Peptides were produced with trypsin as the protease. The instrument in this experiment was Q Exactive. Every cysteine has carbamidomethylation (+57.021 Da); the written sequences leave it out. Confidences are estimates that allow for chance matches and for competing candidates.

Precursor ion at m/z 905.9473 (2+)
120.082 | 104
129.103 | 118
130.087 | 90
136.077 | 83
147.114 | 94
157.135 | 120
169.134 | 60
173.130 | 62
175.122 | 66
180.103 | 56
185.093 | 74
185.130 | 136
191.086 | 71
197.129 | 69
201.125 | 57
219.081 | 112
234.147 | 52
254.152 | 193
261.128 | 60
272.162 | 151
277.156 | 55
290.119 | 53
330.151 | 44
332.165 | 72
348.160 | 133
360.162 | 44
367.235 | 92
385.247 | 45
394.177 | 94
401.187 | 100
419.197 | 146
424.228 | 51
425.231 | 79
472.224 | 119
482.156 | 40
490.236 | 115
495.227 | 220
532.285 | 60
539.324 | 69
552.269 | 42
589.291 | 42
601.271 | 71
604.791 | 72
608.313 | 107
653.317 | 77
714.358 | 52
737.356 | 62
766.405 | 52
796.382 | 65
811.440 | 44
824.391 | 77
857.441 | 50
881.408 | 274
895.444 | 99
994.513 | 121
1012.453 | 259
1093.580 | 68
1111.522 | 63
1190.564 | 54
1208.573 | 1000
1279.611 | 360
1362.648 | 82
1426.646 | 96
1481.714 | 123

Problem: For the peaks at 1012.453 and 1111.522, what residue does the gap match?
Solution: Measured gap 99.069 versus residue mass 99.068: a match to valine (V).

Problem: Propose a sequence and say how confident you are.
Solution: AISLM(ox)APVMGSEITCSK 99%

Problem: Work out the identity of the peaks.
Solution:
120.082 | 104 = none
129.103 | 118 = y1-H2O
130.087 | 90 = y1-NH3
136.077 | 83 = none
147.114 | 94 = y1
157.135 | 120 = a2
169.134 | 60 = PV-CO internal
173.130 | 62 = IS-CO internal
175.122 | 66 = none
180.103 | 56 = none
185.093 | 74 = none
185.130 | 136 = b2
191.086 | 71 = M(ox)A-CO internal
197.129 | 69 = PV internal
201.125 | 57 = IS internal
219.081 | 112 = M(ox)A internal
234.147 | 52 = y2
254.152 | 193 = b3-H2O
261.128 | 60 = LM(ox) internal
272.162 | 151 = b3
277.156 | 55 = none
290.119 | 53 = none
330.151 | 44 = SLM(ox)-H2O internal
332.165 | 72 = LM(ox)A internal
348.160 | 133 = SLM(ox) internal
360.162 | 44 = none
367.235 | 92 = b4-H2O
385.247 | 45 = b4
394.177 | 94 = y3
401.187 | 100 = none
419.197 | 146 = SLM(ox)A internal
424.228 | 51 = none
425.231 | 79 = none
472.224 | 119 = PVMGS internal
482.156 | 40 = none
490.236 | 115 = none
495.227 | 220 = y4
532.285 | 60 = b5
539.324 | 69 = b6-CH4SO
552.269 | 42 = none
589.291 | 42 = none
601.271 | 71 = PVMGSE internal
604.791 | 72 = y11 2+
608.313 | 107 = y5
653.317 | 77 = none
714.358 | 52 = none
737.356 | 62 = y6
766.405 | 52 = none
796.382 | 65 = none
811.440 | 44 = none
824.391 | 77 = y7
857.441 | 50 = none
881.408 | 274 = y8
895.444 | 99 = none
994.513 | 121 = none
1012.453 | 259 = y9
1093.580 | 68 = none
1111.522 | 63 = y10
1190.564 | 54 = y11-H2O
1208.573 | 1000 = y11
1279.611 | 360 = y12
1362.648 | 82 = y13-CH4SO
1426.646 | 96 = y13
1481.714 | 123 = none